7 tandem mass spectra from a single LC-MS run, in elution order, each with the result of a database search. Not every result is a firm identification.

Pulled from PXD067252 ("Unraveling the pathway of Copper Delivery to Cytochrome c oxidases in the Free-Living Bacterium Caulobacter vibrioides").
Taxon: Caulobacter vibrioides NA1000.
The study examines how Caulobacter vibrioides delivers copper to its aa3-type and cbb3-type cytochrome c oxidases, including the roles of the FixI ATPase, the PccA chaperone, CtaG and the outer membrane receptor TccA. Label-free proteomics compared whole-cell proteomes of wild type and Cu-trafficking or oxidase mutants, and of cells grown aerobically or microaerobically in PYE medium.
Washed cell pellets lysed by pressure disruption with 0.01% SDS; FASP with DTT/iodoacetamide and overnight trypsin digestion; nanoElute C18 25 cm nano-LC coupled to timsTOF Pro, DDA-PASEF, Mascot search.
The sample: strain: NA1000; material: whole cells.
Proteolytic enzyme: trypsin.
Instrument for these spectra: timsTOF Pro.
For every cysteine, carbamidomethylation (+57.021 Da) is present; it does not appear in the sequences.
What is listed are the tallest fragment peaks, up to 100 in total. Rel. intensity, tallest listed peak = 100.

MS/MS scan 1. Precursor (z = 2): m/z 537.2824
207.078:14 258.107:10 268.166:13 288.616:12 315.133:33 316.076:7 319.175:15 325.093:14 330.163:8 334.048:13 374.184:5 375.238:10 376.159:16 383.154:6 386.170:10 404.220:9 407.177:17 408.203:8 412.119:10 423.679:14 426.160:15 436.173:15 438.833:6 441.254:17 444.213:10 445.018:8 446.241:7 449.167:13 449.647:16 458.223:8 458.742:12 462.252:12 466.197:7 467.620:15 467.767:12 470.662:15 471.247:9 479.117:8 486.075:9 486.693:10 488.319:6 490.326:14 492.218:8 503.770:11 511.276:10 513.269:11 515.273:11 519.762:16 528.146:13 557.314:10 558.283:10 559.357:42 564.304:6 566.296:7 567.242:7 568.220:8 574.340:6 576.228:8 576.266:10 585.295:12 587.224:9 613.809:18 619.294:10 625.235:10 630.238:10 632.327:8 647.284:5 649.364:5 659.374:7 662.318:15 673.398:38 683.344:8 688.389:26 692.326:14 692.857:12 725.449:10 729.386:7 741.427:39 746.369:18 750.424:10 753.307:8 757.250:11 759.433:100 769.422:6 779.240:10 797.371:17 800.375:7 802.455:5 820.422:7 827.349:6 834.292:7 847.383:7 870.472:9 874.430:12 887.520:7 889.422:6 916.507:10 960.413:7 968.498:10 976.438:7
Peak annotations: 375.238 y3 +LSR, 488.319 y4 +I, 559.357 y5 +A, 688.389 y6 +E, 759.433 y7 +A, 315.133 b3 +DAQ, 386.170 b4 +A, 741.427 y7-18, 870.472 y8-17
Call: DAQAEAILSR 99%

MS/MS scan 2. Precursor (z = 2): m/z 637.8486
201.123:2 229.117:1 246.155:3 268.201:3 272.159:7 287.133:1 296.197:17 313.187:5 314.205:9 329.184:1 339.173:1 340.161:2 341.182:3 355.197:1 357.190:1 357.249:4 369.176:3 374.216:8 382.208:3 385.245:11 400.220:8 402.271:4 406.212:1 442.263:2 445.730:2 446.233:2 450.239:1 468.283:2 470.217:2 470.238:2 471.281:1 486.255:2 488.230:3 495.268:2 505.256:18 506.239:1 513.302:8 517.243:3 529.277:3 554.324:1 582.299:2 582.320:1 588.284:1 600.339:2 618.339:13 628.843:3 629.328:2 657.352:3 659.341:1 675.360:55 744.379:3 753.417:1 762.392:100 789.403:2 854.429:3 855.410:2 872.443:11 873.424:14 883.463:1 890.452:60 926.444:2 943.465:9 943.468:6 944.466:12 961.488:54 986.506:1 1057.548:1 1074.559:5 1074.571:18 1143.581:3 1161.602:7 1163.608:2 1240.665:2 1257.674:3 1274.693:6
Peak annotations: 246.155 y2 +AR, 374.216 y3 +Q, 505.256 y4 +M, 618.339 y5 +L, 675.360 y6 +G, 762.392 y7 +S, 890.452 y8 +Q, 445.730 y8^2, 961.488 y9 +A, 1074.571 y10 +L, 1161.602 y11 +S, 201.123 b2 +LS, 314.205 b3 +L, 385.245 b4 +A, 513.302 b5 +Q, 600.339 b6 +S, 657.352 b7 +G, 357.190 y3-17, 488.230 y4-17, 744.379 y7-18, 872.443 y8-18, 873.424 y8-17, 944.466 y9-17, 1057.548 y10-17, 529.277 y10-17^2, 296.197 b3-18, 582.320 b6-18, 753.417 b8-17, 883.463 b9-18, 357.249 a4, 628.843 p-18^2, 629.328 p-17^2, 1274.693 p, 272.159 SLA internal, 287.133 AQS internal, 313.187 LAQ internal, 400.220 SLAQ internal, 446.233 y8^2 isotope
Call: LSLAQSGLMQAR 99%

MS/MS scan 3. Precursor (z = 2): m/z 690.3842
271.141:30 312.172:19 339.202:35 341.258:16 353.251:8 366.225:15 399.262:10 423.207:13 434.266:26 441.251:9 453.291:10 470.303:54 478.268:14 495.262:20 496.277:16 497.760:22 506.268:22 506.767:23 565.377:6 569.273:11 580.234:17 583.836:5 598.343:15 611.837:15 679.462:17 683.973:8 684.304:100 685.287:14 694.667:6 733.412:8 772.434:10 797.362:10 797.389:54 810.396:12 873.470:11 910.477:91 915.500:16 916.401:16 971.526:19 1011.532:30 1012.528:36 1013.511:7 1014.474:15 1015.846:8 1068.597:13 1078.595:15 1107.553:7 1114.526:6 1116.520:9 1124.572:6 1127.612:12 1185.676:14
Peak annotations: 312.172 y2 +HR, 569.273 y4 +EQ, 684.304 y5 +D, 797.389 y6 +I, 910.477 y7 +I, 1011.532 y8 +T, 506.268 y8^2, 470.303 b5, 1068.597 b10, 423.207 y3-17, 497.760 y8-17^2, 565.377 b6-18, 399.262 LALT internal, 506.767 y8^2 isotope, 1012.528 y8 isotope
Call: ALALTIIDEQHR 99%

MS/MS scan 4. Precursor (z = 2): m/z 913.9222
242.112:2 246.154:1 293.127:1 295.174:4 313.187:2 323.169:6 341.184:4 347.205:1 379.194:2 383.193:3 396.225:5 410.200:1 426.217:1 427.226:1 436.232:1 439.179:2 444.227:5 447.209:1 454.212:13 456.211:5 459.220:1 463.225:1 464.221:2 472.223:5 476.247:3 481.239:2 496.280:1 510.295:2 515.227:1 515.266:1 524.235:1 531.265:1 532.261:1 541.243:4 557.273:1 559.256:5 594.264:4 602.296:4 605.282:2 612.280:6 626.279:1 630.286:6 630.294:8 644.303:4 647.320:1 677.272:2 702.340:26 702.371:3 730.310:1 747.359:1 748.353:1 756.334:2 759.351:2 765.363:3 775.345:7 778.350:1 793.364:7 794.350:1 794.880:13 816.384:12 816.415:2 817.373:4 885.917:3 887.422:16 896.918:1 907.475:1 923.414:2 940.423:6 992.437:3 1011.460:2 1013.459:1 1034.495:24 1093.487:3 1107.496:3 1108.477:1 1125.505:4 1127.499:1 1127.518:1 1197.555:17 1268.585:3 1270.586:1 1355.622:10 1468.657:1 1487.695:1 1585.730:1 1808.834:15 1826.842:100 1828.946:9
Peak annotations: 246.154 y2 +AR, 347.205 y3 +T, 476.247 y4 +E, 605.282 y5 +E, 702.340 y6 +P, 816.384 y7 +N, 887.422 y8 +A, 1034.495 y9 +F, 1197.555 y10 +Y, 1268.585 y11 +A, 1355.622 y12 +S, 1585.730 y14 +VM, 242.112 b3 +GPS, 341.184 b4 +V, 472.223 b5 +M, 559.256 b6 +S, 630.294 b7 +A, 793.364 b8 +Y, 940.423 b9 +F, 1011.460 b10 +A, 1125.505 b11 +N, 459.220 y4-17, 626.279 y11-17^2, 1468.657 y13-18, 323.169 b4-18, 454.212 b5-18, 541.243 b6-18, 612.280 b7-18, 775.345 b8-18, 1107.496 b11-18, 1108.477 b11-17, 313.187 a4, 444.227 a5, 602.296 a7, 765.363 a8, 1826.842 p
Call: GPSVMSAYFANPEETAR 99%

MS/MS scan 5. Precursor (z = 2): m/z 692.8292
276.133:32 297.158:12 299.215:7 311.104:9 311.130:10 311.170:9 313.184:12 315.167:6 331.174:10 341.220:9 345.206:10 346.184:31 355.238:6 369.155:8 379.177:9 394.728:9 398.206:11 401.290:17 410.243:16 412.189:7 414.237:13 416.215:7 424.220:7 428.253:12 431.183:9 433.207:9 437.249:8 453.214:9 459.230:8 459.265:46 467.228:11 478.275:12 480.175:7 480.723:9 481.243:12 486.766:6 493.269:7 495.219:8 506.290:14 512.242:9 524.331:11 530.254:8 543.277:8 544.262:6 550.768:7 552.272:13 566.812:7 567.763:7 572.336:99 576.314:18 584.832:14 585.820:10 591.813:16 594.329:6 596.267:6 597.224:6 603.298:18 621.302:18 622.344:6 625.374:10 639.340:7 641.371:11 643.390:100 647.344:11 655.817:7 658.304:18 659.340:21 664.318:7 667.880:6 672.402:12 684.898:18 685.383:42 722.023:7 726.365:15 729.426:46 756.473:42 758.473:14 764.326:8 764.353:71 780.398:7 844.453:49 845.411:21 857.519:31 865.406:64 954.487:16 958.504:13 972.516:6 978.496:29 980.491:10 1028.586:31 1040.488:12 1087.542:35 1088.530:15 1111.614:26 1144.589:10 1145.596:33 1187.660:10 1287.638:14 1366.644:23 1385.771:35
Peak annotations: 437.249 y3 +YVR, 552.272 y4 +D, 764.353 y6 +PD, 865.406 y7 +T, 433.207 y7^2, 978.496 y8 +L, 276.133 b3 +FGA, 621.302 b6 +MLT, 481.243 y8-17^2, 603.298 b6-18
Call: FGAMLTPDDYVR 99%

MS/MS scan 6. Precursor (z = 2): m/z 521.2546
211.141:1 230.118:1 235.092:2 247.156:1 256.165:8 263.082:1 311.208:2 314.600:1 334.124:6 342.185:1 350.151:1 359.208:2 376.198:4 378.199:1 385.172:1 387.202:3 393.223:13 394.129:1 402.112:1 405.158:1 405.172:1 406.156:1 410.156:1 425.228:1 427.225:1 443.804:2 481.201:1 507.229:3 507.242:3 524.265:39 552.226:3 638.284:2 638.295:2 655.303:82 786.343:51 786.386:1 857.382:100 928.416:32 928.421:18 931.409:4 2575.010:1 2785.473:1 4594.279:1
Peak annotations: 393.223 y3 +FAR, 524.265 y4 +M, 655.303 y5 +M, 786.343 y6 +M, 857.382 y7 +A, 928.421 y8 +A, 256.165 b3 +LAA, 387.202 b4 +M, 376.198 y3-17, 507.242 y4-17, 359.208 a4, 334.124 AMM internal, 350.151 MFA internal, 394.129 MMM internal, 405.158 AAMM internal, 410.156 MMF internal
Call: LAAMMMFAR 99%

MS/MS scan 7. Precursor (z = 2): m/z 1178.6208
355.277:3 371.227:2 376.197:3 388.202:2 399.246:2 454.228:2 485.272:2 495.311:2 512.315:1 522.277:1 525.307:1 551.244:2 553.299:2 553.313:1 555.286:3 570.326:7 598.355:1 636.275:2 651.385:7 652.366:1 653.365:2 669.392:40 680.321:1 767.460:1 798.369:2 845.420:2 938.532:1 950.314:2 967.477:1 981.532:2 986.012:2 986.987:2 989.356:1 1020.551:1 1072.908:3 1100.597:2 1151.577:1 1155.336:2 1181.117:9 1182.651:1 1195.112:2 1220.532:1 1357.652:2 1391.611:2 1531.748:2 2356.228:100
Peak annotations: 376.197 y4, 986.012 y21^2, 570.326 b6, 669.392 b7 +V, 981.532 b11, 553.299 b6-17, 651.385 b7-18, 652.366 b7-17, 1020.551 b12-18, 2356.228 p
Call: TGQVLAVPGASGAVEQVLM[+15.9949]GVGSGR 60%; else another sequence or form 40%